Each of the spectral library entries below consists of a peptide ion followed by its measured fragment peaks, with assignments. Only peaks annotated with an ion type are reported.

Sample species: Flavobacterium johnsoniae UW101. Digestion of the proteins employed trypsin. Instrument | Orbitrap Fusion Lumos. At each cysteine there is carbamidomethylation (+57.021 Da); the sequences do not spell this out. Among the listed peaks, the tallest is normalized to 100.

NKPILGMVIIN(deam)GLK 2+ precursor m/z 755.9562
'129.102','71' [y1-H2O]
'147.113','8' [y1]
'183.149','39' [internal-PI-CO]
'211.144','29' [internal-PI]
'225.135','9' [b2-H2O]
'226.119','60' [b2-NH3]
'243.145','21' [b2]
'288.138','10' [internal-GMV]
'317.219','19' [y3]
'324.229','14' [internal-PIL]
'381.250','8' [internal-PILG]
'401.222','14' [internal-LGMV]
'432.246','39' [y4]
'436.258','6' [b4-NH3]
'512.292','13' [internal-PILGM]
'545.331','18' [y5]
'611.360','36' [internal-PILGMV]
'634.887','9' [y12(2+)]
'658.413','16' [y6]
'888.524','8' [y8]
'945.545','55' [y9]
'1058.629','55' [y10]
'1171.710','12' [y11]
'1268.764','100' [y12]
Chance of being right: 99%

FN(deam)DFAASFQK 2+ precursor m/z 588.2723
'120.080','100' [imm(F)]
'129.102','7' [y1-H2O]
'130.086','3' [y1-NH3]
'147.112','7' [y1]
'219.113','4' [internal-FA]
'235.108','5' [a2]
'257.161','5' [y2-H2O]
'258.145','9' [y2-NH3]
'263.103','12' [b2]
'275.172','7' [y2]
'276.134','4' [internal-FQ]
'378.130','17' [b3]
'422.240','7' [y3]
'449.165','6' [internal-N(deam)DFA]
'509.273','17' [y4]
'580.309','17' [y5]
'651.346','25' [y6]
'798.415','21' [y7]
'913.441','14' [y8]
'1028.469','29' [y9]
Chance of being right: 99%